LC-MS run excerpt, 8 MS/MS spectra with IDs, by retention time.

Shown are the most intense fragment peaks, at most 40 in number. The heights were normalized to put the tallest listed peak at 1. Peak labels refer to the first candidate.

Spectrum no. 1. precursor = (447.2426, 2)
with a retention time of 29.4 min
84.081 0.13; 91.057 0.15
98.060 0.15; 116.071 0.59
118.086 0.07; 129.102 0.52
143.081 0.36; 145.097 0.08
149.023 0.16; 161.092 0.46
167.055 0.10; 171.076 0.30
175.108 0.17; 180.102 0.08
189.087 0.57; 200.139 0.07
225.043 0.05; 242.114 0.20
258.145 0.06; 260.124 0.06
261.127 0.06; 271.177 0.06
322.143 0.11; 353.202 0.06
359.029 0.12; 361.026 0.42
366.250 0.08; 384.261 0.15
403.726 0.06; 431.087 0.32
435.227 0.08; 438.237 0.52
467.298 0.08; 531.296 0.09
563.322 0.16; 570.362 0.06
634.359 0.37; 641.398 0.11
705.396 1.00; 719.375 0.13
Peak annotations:
- imm(K-NH3), 84.081
- y1, 118.086
- int(AA), 143.081
- a2, 161.092
- b2-H2O, 171.076
- y2, 175.108
- b2, 189.087
- int(AK), 200.139
- b3-H2O, 242.114
- y3-CH4SO, 258.145
- b3, 260.124
- int(IM[+15.9949]), 261.127
- int(AAK), 271.177
- y3, 322.143
- y7++, 353.202
- int(AAKI), 384.261
- y8++, 403.726
- y4, 435.227
- precursor-H2O++, 438.237
- y5, 563.322
- y6-CH4SO, 570.362
- y6, 634.359
- y7-CH4SO, 641.398
- y7, 705.396
- b7, 719.375
Proposed peptide: STAAKIM[+15.9949]GV
Reliability: 99%
Other contenders: nothing close
PTMs: oxidation on M7
Share of listed intensity explained: 64%
Bond coverage: 8 of 8
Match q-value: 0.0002
Protein match: U4/U6 small nuclear ribonucleoprotein Prp31 (PRPF31, Q8WWY3)
Species: Homo sapiens

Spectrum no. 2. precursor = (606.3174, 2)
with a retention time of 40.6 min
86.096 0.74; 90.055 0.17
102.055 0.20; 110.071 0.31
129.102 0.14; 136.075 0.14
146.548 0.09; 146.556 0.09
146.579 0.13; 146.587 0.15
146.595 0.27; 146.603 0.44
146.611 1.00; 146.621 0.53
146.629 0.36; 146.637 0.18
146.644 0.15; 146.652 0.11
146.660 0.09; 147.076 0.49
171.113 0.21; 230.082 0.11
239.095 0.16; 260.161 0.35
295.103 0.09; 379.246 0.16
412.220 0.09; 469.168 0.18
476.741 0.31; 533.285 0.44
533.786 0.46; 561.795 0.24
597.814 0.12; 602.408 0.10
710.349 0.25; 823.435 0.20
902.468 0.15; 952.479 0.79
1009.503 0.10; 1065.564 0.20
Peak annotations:
- imm(L/I), 86.096
- y1, 90.055
- imm(E), 102.055
- imm(H), 110.071
- y2, 147.076
- int(LG), 171.113
- y3, 260.161
- b3, 379.246
- b7++, 412.220
- int(HSED), 469.168
- b8++, 476.741
- b9++, 533.285
- b9++ M+1, 533.786
- b10++, 561.795
- b6, 710.349
- b7, 823.435
- b8, 952.479
- b9, 1065.564
Proposed peptide: KLHSEDIELGA
Reliability: 99%
Other contenders: nothing close
PTMs: none
Share of listed intensity explained: 55%
Bond coverage: 6 of 10
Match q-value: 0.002
Protein match: Ubiquitin carboxyl-terminal hydrolase 24 (USP24, Q9UPU5)
Species: Homo sapiens

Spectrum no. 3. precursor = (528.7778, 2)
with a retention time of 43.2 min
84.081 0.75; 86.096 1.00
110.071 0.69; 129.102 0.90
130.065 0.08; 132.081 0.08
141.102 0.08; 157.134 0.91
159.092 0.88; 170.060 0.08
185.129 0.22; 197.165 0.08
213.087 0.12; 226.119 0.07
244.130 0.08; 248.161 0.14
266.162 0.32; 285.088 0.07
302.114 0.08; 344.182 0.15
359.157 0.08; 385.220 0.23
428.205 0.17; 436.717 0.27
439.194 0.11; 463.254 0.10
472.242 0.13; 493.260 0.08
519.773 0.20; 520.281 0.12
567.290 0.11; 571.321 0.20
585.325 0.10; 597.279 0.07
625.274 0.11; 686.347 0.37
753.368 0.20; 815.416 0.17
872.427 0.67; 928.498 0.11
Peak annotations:
- imm(K-NH3), 84.081
- imm(L/I), 86.096
- imm(H), 110.071
- a2, 157.134
- imm(W), 159.092
- b2, 185.129
- y2, 248.161
- int(HK), 266.162
- int(WD), 302.114
- y3, 385.220
- y7-NH3++, 428.205
- y7++, 436.717
- int(DSVH), 439.194
- y8++, 493.260
- precursor-H2O++, 519.773
- y5, 571.321
- y6, 686.347
- y7, 872.427
Proposed peptide: ALWDSVHKT
Reliability: 99%
Other contenders: nothing close
PTMs: none
Share of listed intensity explained: 70%
Bond coverage: 6 of 8
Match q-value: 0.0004
Protein match: Centromere protein L (CENPL, Q8N0S6)
Species: Homo sapiens

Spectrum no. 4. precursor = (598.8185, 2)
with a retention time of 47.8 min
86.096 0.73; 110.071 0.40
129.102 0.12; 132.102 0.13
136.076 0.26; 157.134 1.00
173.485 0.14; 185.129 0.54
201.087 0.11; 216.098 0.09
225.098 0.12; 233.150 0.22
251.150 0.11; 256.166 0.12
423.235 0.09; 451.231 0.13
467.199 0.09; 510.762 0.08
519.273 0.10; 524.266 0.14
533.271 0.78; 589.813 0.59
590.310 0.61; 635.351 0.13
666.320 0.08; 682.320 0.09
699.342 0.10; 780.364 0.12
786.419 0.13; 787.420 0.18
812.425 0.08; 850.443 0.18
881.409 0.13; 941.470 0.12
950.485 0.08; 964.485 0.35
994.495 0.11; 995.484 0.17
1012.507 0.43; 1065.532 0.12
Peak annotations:
- imm(L/I), 86.096
- imm(H), 110.071
- y1, 132.102
- a2, 157.134
- b2, 185.129
- int(AE), 201.087
- int(SQ), 216.098
- int(HS), 225.098
- y2, 233.150
- int(LH), 251.150
- b3, 256.166
- int(AELH), 451.231
- int(HSQN), 467.199
- b10-H2O++, 524.266
- b10++, 533.271
- precursor-H2O++, 589.813
- precursor-NH3++, 590.310
- b6, 635.351
- y6-NH3, 682.320
- y6, 699.342
- y7, 812.425
- b8, 850.443
- y8, 941.470
- b9, 964.485
- y9-H2O, 994.495
- y9-NH3, 995.484
- y9, 1012.507
- b10, 1065.532
Proposed peptide: ALAELHSQNTL
Reliability: 99%
Other contenders: nothing close
PTMs: none
Share of listed intensity explained: 84%
Bond coverage: 8 of 10
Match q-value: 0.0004
Protein match: Transcription factor Jun (JUN, P05412)
Species: Homo sapiens

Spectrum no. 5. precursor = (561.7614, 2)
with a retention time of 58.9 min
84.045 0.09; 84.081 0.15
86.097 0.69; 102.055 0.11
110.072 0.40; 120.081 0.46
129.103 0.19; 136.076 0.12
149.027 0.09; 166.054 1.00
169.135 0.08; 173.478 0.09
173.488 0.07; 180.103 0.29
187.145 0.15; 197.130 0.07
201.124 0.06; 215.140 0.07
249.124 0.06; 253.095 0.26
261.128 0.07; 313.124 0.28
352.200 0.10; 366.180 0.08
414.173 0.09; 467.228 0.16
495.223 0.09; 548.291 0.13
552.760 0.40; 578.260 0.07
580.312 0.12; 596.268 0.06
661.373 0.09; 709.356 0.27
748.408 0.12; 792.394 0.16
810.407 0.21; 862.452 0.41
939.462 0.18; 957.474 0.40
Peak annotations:
- imm(E-H2O), 84.045
- imm(L/I), 86.097
- imm(E), 102.055
- imm(H), 110.072
- imm(F), 120.081
- y1, 166.054
- a2, 187.145
- b2-H2O, 197.130
- b2, 215.140
- y2-CH4SO, 249.124
- int(HD), 253.095
- y2, 313.124
- b3, 352.200
- int(LHD), 366.180
- y3, 414.173
- b4, 467.228
- int(HDLE), 495.223
- precursor-H2O++, 552.760
- b5, 580.312
- b6, 709.356
- b7-H2O, 792.394
- b7, 810.407
- b8-H2O, 939.462
- b8, 957.474
Proposed peptide: TLHDLETFM[+15.9949]
Reliability: 99%
Other contenders: nothing close
PTMs: oxidation on M9
Share of listed intensity explained: 74%
Bond coverage: 7 of 8
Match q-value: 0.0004
Protein match: Peptide chain release factor 1-like, mitochondrial (MTRF1L, Q9UGC7)
Species: Homo sapiens

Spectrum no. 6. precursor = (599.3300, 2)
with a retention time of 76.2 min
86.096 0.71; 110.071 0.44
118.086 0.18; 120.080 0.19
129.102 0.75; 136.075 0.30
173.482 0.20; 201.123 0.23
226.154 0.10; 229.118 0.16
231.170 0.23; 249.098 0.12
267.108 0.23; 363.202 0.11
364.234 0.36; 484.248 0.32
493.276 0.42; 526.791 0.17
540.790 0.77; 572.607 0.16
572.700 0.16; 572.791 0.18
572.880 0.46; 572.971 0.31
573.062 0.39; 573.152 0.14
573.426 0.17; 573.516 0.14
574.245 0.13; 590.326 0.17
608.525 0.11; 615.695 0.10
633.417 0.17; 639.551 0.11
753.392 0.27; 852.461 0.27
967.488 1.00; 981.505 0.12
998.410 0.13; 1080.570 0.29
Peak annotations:
- imm(L/I), 86.096
- imm(H), 110.071
- y1, 118.086
- imm(Y), 136.075
- int(DL-CO), 201.123
- int(DL), 229.118
- y2, 231.170
- int(HE-H2O), 249.098
- int(HE), 267.108
- b3, 364.234
- b8++, 484.248
- b4, 493.276
- b9++, 540.790
- b5, 590.326
- b6, 753.392
- b7, 852.461
- b8, 967.488
- b9, 1080.570
Proposed peptide: LLHEPYVDLV
Reliability: 99%
Other contenders: nothing close
PTMs: none
Share of listed intensity explained: 59%
Bond coverage: 7 of 9
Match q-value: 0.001
Protein match: Stanniocalcin-2 (STC2, O76061)
Species: Homo sapiens

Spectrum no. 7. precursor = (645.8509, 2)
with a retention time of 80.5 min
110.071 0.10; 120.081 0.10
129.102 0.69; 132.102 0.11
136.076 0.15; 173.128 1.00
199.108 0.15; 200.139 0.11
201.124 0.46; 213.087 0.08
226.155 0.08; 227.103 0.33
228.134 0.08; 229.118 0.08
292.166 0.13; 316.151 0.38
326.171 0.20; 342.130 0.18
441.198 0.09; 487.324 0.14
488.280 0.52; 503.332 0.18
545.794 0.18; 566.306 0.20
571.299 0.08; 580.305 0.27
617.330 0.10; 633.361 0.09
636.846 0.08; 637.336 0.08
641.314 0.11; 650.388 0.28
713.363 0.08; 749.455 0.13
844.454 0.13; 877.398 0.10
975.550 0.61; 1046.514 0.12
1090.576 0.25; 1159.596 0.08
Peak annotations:
- y1, 132.102
- imm(Y), 136.076
- a2, 173.128
- int(PE-CO), 199.108
- int(NL-CO), 200.139
- b2, 201.124
- int(DP), 213.087
- int(PE), 227.103
- int(NL), 228.134
- int(LD), 229.118
- int(YK), 292.166
- b3, 316.151
- int(LDP), 326.171
- int(DPE), 342.130
- int(DPEV), 441.198
- y4, 487.324
- y8++, 488.280
- y9++, 545.794
- b10-H2O++, 571.299
- b10++, 580.305
- int(PEVYK), 617.330
- y5-NH3, 633.361
- precursor-H2O++, 636.846
- precursor-NH3++, 637.336
- b6, 641.314
- y5, 650.388
- y6, 749.455
- y8, 975.550
- b9, 1046.514
- y9, 1090.576
- b10, 1159.596
Proposed peptide: SLDPEVYKNLL
Reliability: 99%
Other contenders: nothing close
PTMs: none
Share of listed intensity explained: 80%
Bond coverage: 7 of 10
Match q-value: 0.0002
Protein match: Ubiquitin-protein ligase E3C (UBE3C, Q15386)
Species: Homo sapiens

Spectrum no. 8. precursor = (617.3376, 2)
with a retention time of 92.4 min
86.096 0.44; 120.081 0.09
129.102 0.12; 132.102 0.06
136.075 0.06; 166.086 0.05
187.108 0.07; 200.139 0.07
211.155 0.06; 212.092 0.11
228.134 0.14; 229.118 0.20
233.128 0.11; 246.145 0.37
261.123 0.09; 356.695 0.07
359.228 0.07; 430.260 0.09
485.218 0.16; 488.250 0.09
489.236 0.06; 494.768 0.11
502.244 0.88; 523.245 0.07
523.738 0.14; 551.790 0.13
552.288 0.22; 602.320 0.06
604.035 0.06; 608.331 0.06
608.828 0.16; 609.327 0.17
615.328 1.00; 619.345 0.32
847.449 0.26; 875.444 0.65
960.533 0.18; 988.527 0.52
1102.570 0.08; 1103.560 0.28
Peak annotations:
- imm(L/I), 86.096
- y1, 132.102
- imm(Y), 136.075
- y2-H2O, 228.134
- y2-NH3, 229.118
- int(PY-CO), 233.128
- y2, 246.145
- int(PY), 261.123
- b6++, 356.695
- y3, 359.228
- b4-NH3, 485.218
- int(PYLN), 488.250
- int(DIPY), 489.236
- b8++, 494.768
- b4, 502.244
- b9++, 551.790
- y5-NH3, 602.320
- precursor-H2O++, 608.331
- precursor-NH3++, 608.828
- precursor-NH3++ M+1, 609.327
- b5, 615.328
- y5, 619.345
- y7, 847.449
- b7, 875.444
- a8, 960.533
- b8, 988.527
- b9, 1102.570
Proposed peptide: RVMDIPYLNL
Reliability: 99%
Other contenders: nothing close
PTMs: none
Share of listed intensity explained: 82%
Bond coverage: 7 of 9
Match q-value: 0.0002
Protein match: Poly(A)-specific ribonuclease PARN (PARN, O95453)
Species: Homo sapiens

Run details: Biological source: Homo sapiens. Recorded for this sample: run type: fraction series; strain: SK-N-MC expressing HLA-A*02:01; material: cells; health: Ewing sarcoma; treatment: interferon gamma; dose: 100 IU/mL; time: 24 h; extract: HLA class I peptides (bb7.2 immunoprecipitation); fraction: 6. Undigested sample; no protease applied. MS2 spectra: HCD, acquired on Orbitrap Fusion.